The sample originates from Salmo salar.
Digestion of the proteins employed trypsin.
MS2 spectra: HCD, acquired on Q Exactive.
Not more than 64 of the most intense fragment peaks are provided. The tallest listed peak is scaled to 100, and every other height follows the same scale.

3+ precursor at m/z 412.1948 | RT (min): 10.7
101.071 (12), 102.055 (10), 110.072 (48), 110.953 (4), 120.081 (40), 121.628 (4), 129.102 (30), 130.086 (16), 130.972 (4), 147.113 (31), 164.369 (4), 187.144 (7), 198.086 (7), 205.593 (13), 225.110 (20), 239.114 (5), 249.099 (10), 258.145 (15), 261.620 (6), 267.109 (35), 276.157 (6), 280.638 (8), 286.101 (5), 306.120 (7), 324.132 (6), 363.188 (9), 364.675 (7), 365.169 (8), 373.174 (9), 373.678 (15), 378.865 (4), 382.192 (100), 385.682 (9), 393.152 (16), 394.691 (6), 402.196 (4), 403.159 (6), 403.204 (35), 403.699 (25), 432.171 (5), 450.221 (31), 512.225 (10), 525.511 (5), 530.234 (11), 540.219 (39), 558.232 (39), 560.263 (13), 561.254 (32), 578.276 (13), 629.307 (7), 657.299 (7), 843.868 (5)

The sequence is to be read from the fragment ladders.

The precursor appears at m/z 412.1948 with charge 3+; its neutral mass is 1233.563 Da.

Start at 19.018 (water plus a proton) and follow the y series from the C-terminus:
y1 147.113: +128.095 = K
y2 276.157: +129.044 = E
y3 363.188: +87.031 = S
y4 450.221: +87.033 = S
y5 578.276: +128.055 = Q
Delta mass, final y ion to intact peptide (MH+): 656.29 = an unassigned stretch

The b ions, taken from the N-terminus, build up from a proton (1.007):
b2 267.109: +266.102 = a gap consistent with E + H
b3 324.132: +57.023 = G
b5 558.232: +234.100 = a gap consistent with A + Y, or F + S, or H + P
b6 657.299: +99.067 = V

What the steps support is {266.102}G{234.100}VQSSEK; they leave the rest open.

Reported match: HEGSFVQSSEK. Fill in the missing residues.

266.102 = HE (calculated 266.102)
234.100 = SF (calculated 234.100)
Total: 1233.563 Da calculated, 1233.563 Da from the precursor.

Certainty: 99%
Marked peaks: 147.113 -> y1 +K, 276.157 -> y2 +E, 363.188 -> y3 +S, 450.221 -> y4 +S, 578.276 -> y5 +Q, 267.109 -> b2 +HE, 324.132 -> b3 +G, 558.232 -> b5 +SF, 657.299 -> b6 +V, 129.102 -> y1-H2O, 130.086 -> y1-NH3, 258.145 -> y2-H2O, 560.263 -> y5-H2O, 561.254 -> y5-NH3, 280.638 -> y5-H2O++, 249.099 -> b2-H2O, 306.120 -> b3-H2O, 393.152 -> b4-H2O, 540.219 -> b5-H2O, 239.114 -> a2, 530.234 -> a5, 629.307 -> a6, 402.196 -> internal VQSS, 432.171 -> internal QSSE, 101.071 -> immonium Q, 102.055 -> immonium E, 110.072 -> immonium H, 120.081 -> immonium F